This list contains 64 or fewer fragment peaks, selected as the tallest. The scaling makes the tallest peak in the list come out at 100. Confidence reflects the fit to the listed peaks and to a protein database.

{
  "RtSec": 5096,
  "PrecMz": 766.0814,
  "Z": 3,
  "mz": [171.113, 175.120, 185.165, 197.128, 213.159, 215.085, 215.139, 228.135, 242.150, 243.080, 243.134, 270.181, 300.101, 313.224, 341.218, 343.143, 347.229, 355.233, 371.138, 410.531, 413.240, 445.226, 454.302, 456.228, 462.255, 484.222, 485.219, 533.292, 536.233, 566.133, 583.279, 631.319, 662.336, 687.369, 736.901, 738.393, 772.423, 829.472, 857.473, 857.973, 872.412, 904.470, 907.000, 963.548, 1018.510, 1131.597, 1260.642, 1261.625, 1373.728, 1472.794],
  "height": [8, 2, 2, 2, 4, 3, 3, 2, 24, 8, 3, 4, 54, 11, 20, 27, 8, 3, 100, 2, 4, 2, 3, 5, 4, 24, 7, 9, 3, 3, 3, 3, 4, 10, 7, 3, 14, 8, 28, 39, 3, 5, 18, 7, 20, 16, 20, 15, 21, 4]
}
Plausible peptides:
  C[Pyro-carbamidomethyl]VGALVGLAVLELNNKEADSIK (confidence 0.75)
  none of these (confidence 0.25)
Measured neutral mass: 2295.222 Da
Fragment annotation:
ion	m/z
y3	347.229
y4	462.255
y5	533.292
y6	662.336
y8	904.470
y9	1018.510
y10	1131.597
y11	1260.642
y12	1373.728
y12(2+)	687.369
y13	1472.794
y13(2+)	736.901
y14(2+)	772.423
y16(2+)	857.473
y17(2+)	907.000
y18(2+)	963.548
b2	243.080
b3	300.101
b4	371.138
b5	484.222
y4-17	445.226
a2	215.085
a4	343.143
a5	456.228
int GL	171.113
int LV-28	185.165
int LV	213.159
int LE-28	215.139
int LN	228.135
int GAL	242.150
int LE	243.134
int LVG	270.181
int VGAL	341.218
int AVLE	413.240
y16(2+) isotope	857.973

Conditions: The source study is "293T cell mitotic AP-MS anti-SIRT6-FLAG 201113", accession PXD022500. The sample was obtained from Homo sapiens. Protein cleavage by trypsin. Fragmentation by HCD; spectra measured on Q Exactive HF.